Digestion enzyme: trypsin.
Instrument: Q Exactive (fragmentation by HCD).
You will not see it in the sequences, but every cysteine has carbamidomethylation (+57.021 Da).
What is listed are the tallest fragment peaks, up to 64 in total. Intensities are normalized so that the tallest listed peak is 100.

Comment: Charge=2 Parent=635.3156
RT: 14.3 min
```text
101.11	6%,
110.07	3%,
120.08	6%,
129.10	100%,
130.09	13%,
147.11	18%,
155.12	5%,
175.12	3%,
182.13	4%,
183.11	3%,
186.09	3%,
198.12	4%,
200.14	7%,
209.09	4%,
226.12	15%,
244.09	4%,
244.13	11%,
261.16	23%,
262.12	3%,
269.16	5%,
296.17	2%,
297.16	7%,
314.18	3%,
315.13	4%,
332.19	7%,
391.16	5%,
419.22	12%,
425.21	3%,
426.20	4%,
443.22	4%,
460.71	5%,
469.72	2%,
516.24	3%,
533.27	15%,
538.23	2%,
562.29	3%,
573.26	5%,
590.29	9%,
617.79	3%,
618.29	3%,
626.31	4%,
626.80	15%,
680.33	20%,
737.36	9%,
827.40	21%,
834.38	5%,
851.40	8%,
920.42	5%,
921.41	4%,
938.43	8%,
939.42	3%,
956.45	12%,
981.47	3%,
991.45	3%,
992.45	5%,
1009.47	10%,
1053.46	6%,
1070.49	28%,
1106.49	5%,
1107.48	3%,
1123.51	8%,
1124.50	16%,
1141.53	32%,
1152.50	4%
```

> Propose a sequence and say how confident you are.
KANEFFNSANK
Estimated confidence: firm, 99%
Other possibilities: n/a

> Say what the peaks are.
a1 101.11
imm(F) 120.08
y1-18 129.10
y1-17 130.09
y1 147.11
b2-18 182.13
b2-17 183.11
internal-AN 186.09
b2 200.14
internal-NE 244.09
y2-17 244.13
y2 261.16
internal-FN 262.12
b3-18 296.17
b3-17 297.16
b3 314.18
internal-ANE 315.13
y3 332.19
internal-NEF 391.16
y4 419.22
b4-18 425.21
b4 443.22
b8-18^2 460.71
b8^2 469.72
y5-17 516.24
y5 533.27
internal-NEFF 538.23
a5 562.29
b5-17 573.26
b5 590.29
parent-18^2 626.31
parent-17^2 626.80
y6 680.33
b6 737.36
y7 827.40
b7-17 834.38
b7 851.40
b8-18 920.42
b8-17 921.41
b8 938.43
y8-17 939.42
y8 956.45
a9 981.47
b9-18 991.45
b9-17 992.45
b9 1009.47
y9-17 1053.46
y9 1070.49
b10-17 1106.49
b10 1123.51
y10-17 1124.50
y10 1141.53